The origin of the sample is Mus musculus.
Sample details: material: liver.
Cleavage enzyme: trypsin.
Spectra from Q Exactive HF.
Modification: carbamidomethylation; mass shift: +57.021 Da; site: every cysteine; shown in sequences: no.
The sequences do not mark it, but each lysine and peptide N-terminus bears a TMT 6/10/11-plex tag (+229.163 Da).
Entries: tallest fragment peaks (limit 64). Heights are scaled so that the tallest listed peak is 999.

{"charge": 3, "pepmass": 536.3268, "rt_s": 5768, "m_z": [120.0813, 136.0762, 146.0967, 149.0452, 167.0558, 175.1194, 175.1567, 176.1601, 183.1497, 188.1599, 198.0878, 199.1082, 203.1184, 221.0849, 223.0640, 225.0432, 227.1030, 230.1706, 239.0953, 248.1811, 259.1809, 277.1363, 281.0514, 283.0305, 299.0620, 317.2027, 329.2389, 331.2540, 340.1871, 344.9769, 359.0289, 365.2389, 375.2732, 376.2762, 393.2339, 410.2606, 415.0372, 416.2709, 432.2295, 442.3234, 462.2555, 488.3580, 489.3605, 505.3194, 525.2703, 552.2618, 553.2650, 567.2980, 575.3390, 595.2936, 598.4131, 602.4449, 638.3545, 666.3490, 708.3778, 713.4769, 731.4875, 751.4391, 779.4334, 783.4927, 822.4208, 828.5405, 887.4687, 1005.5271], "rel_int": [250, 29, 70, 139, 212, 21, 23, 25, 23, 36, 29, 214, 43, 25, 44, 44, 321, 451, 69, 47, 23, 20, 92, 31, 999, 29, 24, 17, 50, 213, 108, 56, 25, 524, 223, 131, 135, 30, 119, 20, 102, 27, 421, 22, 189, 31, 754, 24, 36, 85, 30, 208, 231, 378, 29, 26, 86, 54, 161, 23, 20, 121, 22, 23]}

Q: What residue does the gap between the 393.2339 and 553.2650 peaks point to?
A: Observed 160.0311, residue mass 160.0306, matched to cysteine (C) with carbamidomethylation.

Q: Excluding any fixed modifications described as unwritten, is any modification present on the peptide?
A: No modifications to list.

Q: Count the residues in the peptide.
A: 9 amino acid residues.

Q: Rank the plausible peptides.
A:
1) YCLLPEILK - 99%

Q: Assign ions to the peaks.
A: 136.0762 is imm Y, 199.1082 is int PE-CO, 227.1030 is int PE, 230.1706 is whole tag, 340.1871 is int LPE, 365.2389 is a1, 376.2762 is y1, 393.2339 is b1, 489.3605 is y2, 525.2703 is a2, 553.2650 is b2, 602.4449 is y3, 638.3545 is a3, 666.3490 is b3, 713.4769 is y4-H2O, 731.4875 is y4, 751.4391 is a4, 779.4334 is b4, 828.5405 is y5, 1005.5271 is b6